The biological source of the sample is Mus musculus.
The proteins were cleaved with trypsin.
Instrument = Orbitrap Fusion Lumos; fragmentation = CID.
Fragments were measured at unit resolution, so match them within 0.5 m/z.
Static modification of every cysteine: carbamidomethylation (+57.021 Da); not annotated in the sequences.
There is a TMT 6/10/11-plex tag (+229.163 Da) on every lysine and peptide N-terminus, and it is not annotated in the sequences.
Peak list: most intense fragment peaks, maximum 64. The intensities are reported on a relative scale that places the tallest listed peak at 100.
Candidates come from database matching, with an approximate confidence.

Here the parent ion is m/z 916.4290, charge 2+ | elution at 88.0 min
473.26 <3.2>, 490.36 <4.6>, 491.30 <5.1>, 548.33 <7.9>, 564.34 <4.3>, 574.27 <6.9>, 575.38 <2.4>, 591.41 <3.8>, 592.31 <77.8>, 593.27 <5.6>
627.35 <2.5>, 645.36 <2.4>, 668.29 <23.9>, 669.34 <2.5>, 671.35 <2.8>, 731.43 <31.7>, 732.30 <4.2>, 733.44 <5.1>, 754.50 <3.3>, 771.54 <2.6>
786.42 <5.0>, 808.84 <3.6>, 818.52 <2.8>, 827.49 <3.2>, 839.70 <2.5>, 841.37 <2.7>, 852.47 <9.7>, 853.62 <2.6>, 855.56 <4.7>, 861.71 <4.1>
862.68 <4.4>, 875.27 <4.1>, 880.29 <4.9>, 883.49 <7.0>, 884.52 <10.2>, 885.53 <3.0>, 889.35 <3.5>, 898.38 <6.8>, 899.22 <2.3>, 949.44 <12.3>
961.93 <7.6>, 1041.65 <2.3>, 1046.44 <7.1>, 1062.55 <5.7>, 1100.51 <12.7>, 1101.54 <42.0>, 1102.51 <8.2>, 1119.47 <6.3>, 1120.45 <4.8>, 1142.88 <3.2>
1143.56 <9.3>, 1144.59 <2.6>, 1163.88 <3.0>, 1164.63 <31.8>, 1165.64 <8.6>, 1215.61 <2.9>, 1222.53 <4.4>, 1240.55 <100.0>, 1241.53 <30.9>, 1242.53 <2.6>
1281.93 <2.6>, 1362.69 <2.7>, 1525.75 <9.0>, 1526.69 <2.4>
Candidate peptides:
1. CTTPPPPPSPTYQC | almost certain
Formula: C77[13C]4H123N18[15N]O25S2 | Monoisotopic mass: 1830.8483 Da | Mass error: -2.7 ppm | Share of listed intensity explained: 63% | Bond coverage: 9 of 13 | Taxon: Mus musculus | Order taken from the database: C1-T2, P8-S9, P10-T11, Q13-C14
Labelled peaks:
473.26 <3.2> b2-H2O+, 490.36 <4.6> none, 491.30 <5.1> b2+, 548.33 <7.9> none, 564.34 <4.3> a3+, 574.27 <6.9> b3-H2O+, 575.38 <2.4> b3-H2O+ 13C, 591.41 <3.8> none, 592.31 <77.8> b3+, 593.27 <5.6> b3+ 13C
627.35 <2.5> none, 645.36 <2.4> none, 668.29 <23.9> y5+, 669.34 <2.5> y5+ 13C, 671.35 <2.8> b4-H2O+, 731.43 <31.7> none, 732.30 <4.2> none, 733.44 <5.1> none, 754.50 <3.3> none, 771.54 <2.6> none
786.42 <5.0> b5+, 808.84 <3.6> none, 818.52 <2.8> none, 827.49 <3.2> none, 839.70 <2.5> none, 841.37 <2.7> none, 852.47 <9.7> y7+, 853.62 <2.6> y7+ 13C, 855.56 <4.7> a6+, 861.71 <4.1> none
862.68 <4.4> none, 875.27 <4.1> none, 880.29 <4.9> none, 883.49 <7.0> b6+, 884.52 <10.2> none, 885.53 <3.0> none, 889.35 <3.5> none, 898.38 <6.8> none, 899.22 <2.3> none, 949.44 <12.3> y8+
961.93 <7.6> none, 1041.65 <2.3> none, 1046.44 <7.1> y9+, 1062.55 <5.7> none, 1100.51 <12.7> none, 1101.54 <42.0> none, 1102.51 <8.2> none, 1119.47 <6.3> none, 1120.45 <4.8> none, 1142.88 <3.2> none
1143.56 <9.3> y10+, 1144.59 <2.6> y10+ 13C, 1163.88 <3.0> none, 1164.63 <31.8> b9+, 1165.64 <8.6> b9+ 13C, 1215.61 <2.9> none, 1222.53 <4.4> y11-H2O+, 1240.55 <100.0> y11+, 1241.53 <30.9> y11+ 13C, 1242.53 <2.6> none
1281.93 <2.6> none, 1362.69 <2.7> b11+, 1525.75 <9.0> b12+, 1526.69 <2.4> b12+ 13C